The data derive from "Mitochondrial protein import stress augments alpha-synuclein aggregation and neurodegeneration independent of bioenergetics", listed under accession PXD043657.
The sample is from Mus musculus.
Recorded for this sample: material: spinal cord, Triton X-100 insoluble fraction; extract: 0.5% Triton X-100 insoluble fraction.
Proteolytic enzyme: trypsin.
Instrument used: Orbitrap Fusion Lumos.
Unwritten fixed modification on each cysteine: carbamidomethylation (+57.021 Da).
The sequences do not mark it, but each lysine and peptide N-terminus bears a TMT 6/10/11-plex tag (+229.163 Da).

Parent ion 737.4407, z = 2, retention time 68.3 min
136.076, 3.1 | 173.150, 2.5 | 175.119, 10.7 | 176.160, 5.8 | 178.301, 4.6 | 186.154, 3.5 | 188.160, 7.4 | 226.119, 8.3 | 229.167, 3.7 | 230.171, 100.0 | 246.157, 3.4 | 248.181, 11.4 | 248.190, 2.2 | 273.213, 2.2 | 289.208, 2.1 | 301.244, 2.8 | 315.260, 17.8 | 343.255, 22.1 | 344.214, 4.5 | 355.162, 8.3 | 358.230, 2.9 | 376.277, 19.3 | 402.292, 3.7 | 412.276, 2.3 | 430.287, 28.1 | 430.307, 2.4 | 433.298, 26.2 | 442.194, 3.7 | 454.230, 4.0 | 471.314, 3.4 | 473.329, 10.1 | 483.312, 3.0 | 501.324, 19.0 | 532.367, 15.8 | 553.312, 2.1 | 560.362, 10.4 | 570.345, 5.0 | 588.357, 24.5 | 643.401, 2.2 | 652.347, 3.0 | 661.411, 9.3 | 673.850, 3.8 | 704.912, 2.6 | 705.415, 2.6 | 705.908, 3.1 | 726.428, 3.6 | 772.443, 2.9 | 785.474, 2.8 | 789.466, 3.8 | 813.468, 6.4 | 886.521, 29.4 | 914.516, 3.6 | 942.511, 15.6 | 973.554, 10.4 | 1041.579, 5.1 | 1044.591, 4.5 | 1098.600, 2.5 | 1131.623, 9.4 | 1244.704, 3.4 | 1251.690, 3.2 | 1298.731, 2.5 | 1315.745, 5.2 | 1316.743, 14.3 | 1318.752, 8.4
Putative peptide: LSASPQEVGK (secure, 99%)
Mods: only the fixed ones | Formula: C59[13C]8H114N14[15N]2O20 | Calculated monoisotopic mass: 1472.8604 Da | Matched intensity: 76% | Backbone bonds with an ion: 9 of 9 | Organism: Mus musculus | Residues the ladder does not order: none
Fragment ions:
136.076, 3.1 (?) | 173.150, 2.5 (?) | 175.119, 10.7 (?) | 176.160, 5.8 (?) | 178.301, 4.6 (?) | 186.154, 3.5 (?) | 188.160, 7.4 (?) | 226.119, 8.3 (internal PQ) | 229.167, 3.7 (?) | 230.171, 100.0 (whole tag) | 246.157, 3.4 (?) | 248.181, 11.4 (?) | 248.190, 2.2 (?) | 273.213, 2.2 (?) | 289.208, 2.1 (?) | 301.244, 2.8 (?) | 315.260, 17.8 (a1) | 343.255, 22.1 (b1) | 344.214, 4.5 (?) | 355.162, 8.3 (internal PQE) | 358.230, 2.9 (?) | 376.277, 19.3 (y1) | 402.292, 3.7 (a2) | 412.276, 2.3 (b2-H2O) | 430.287, 28.1 (b2) | 430.307, 2.4 (?) | 433.298, 26.2 (y2) | 442.194, 3.7 (internal SPQE) | 454.230, 4.0 (internal PQEV) | 471.314, 3.4 (?) | 473.329, 10.1 (a3) | 483.312, 3.0 (b3-H2O) | 501.324, 19.0 (b3) | 532.367, 15.8 (y3) | 553.312, 2.1 (?) | 560.362, 10.4 (a4) | 570.345, 5.0 (b4-H2O) | 588.357, 24.5 (b4) | 643.401, 2.2 (y4-H2O) | 652.347, 3.0 (?) | 661.411, 9.3 (y4) | 673.850, 3.8 (?) | 704.912, 2.6 (?) | 705.415, 2.6 (?) | 705.908, 3.1 (?) | 726.428, 3.6 (?) | 772.443, 2.9 (y5-NH3) | 785.474, 2.8 (a6) | 789.466, 3.8 (y5) | 813.468, 6.4 (b6) | 886.521, 29.4 (y6) | 914.516, 3.6 (a7) | 942.511, 15.6 (b7) | 973.554, 10.4 (y7) | 1041.579, 5.1 (b8) | 1044.591, 4.5 (y8) | 1098.600, 2.5 (b9) | 1131.623, 9.4 (y9) | 1244.704, 3.4 (?) | 1251.690, 3.2 (?) | 1298.731, 2.5 (?) | 1315.745, 5.2 (?) | 1316.743, 14.3 (?) | 1318.752, 8.4 (?)